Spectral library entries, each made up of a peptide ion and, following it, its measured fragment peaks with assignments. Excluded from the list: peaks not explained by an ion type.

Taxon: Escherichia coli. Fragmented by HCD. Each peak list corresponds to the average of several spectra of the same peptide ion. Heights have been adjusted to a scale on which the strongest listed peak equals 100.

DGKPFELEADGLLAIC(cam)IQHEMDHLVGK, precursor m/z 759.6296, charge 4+
m=102.056 i=47 "immonium E"
m=110.072 i=32 "immonium H"
m=120.081 i=79 "immonium F"
m=129.103 i=100 "y1-H2O"
m=143.118 i=32 "int(GL-CO)"
m=147.113 i=27 "y1"
m=171.113 i=61 "int(GL)"
m=186.124 i=24 "y2-H2O"
m=204.135 i=43 "y2"
m=270.182 i=48 "int(LVG)"
m=303.203 i=47 "y3"
m=374.172 i=35 "int(PFE)"
m=553.348 i=33 "y5"
m=674.315 i=59 "b6"
m=733.847 i=41 "y12 2+"
m=787.400 i=47 "b7"
m=790.390 i=46 "y13 2+"
m=825.909 i=72 "y14 2+"
m=882.454 i=59 "y15 2+"
m=916.444 i=34 "b8"
m=1065.514 i=33 "y9"
m=1159.528 i=50 "b11"
m=1272.610 i=25 "b12"
How sure: 0.99

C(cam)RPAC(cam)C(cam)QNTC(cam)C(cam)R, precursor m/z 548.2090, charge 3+
m=101.071 i=15 "immonium Q"
m=133.043 i=95 "a1"
m=175.119 i=20 "y1"
m=289.096 i=12 "int(C(cam)Q)"
m=300.112 i=39 "b2-NH3"
m=317.139 i=57 "b2"
m=323.133 i=32 "b5 2+"
m=335.149 i=27 "y2"
m=403.147 i=17 "b6 2+"
m=457.234 i=18 "a4"
m=467.178 i=11 "b7 2+"
m=485.229 i=85 "b4"
m=495.180 i=57 "y3"
m=596.227 i=79 "y4"
m=617.271 i=18 "a5"
m=645.259 i=84 "b5"
m=692.260 i=17 "y5-H2O"
m=693.245 i=43 "y5-NH3"
m=710.270 i=100 "y5"
m=777.294 i=14 "a6"
m=805.288 i=31 "b6"
m=821.303 i=36 "y6-NH3"
m=838.329 i=26 "y6"
m=933.348 i=13 "b7"
m=981.335 i=14 "y7-NH3"
m=998.360 i=13 "y7"
How sure: 0.99